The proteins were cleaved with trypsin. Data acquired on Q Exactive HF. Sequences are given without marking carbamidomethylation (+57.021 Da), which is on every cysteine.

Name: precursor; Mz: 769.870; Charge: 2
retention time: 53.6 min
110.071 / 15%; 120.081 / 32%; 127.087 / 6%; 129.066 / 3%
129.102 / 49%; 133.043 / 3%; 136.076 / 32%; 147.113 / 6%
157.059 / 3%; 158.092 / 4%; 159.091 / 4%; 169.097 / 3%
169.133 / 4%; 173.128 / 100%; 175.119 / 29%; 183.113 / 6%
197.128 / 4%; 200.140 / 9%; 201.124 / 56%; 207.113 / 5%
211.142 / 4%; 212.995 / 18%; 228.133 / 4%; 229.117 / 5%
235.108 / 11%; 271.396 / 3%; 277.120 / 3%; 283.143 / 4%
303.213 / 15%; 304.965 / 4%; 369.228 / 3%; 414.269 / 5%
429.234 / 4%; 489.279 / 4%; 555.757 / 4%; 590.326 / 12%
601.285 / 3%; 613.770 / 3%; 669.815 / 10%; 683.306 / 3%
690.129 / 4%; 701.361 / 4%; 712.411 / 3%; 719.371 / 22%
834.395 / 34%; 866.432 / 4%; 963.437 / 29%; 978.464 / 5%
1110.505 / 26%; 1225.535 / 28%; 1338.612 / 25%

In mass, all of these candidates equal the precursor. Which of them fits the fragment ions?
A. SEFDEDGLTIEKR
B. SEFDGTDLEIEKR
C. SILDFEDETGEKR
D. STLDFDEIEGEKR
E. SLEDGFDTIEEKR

Result: C, SILDFEDETGEKR. A count of matched b and y ions gives 2 for A, 2 for B, 14 for C, 3 for D and 5 for E.

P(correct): 99%
Interpreted peaks:
* 173.128 = a2
* 201.124 = b2
* 834.395 = y7
* 120.081 = immonium F
* 963.437 = y8
* 175.119 = y1
* 1225.535 = y10
* 1110.505 = y9
* 1338.612 = y11
* 719.371 = y6
* 303.213 = y2
* 590.326 = y5
* 669.815 = y11^2+
* 183.113 = b2-H2O
* 229.117 = internal-LD
* 489.279 = y4
* 158.092 = y1-NH3
* 429.234 = b4
* 555.757 = y9^2+
* 701.361 = y6-H2O
* 277.120 = internal-FE